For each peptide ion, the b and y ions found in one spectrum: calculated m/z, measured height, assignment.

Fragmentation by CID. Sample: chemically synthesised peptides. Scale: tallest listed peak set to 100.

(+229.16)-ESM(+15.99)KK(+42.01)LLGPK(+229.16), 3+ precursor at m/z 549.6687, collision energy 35
237.168 | 7.0 [y2^2+]
265.679 | 2.0 [y3^2+]
322.221 | 2.0 [y4^2+]
376.276 | 16.0 [y1]
378.763 | 3.0 [y5^2+]
446.245 | 15.0 [b2]
463.815 | 3.0 [y6^2+]
473.328 | 60.0 [y2]
502.786 | 56.0 [b6^2+]
527.863 | 39.0 [y7^2+]
530.350 | 100.0 [y3]
559.328 | 30.0 [b7^2+]
587.839 | 40.0 [b8^2+]
593.280 | 1.0 [b3]
636.365 | 4.0 [b9^2+]
643.434 | 51.0 [y4]
644.897 | 16.0 [y9^2+]
721.375 | 6.0 [b4]
756.518 | 11.0 [y5]

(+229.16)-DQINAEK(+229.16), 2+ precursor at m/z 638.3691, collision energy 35
345.197 | 43.0 [b1]
345.703 | 2.0 [y4^2+]
376.276 | 100.0 [y1]
402.245 | 3.0 [y5^2+]
466.274 | 5.0 [y6^2+]
473.256 | 57.0 [b2]
505.318 | 24.0 [y2]
576.355 | 44.0 [y3]
586.340 | 42.0 [b3]
690.398 | 68.0 [y4]
700.383 | 33.0 [b4]
771.420 | 20.0 [b5]
803.482 | 31.0 [y5]
900.462 | 74.0 [b6]
931.541 | 49.0 [y6]

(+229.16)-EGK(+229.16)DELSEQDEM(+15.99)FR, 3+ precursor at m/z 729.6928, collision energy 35
444.763 | 53.9 [b4^2+]
509.284 | 23.1 [b5^2+]
565.827 | 15.4 [b6^2+]
598.265 | 23.1 [y4]
673.864 | 15.4 [b8^2+]
795.407 | 100.0 [b10^2+]
859.928 | 30.8 [b11^2+]
933.446 | 7.7 [b12^2+]
1017.562 | 15.4 [b5]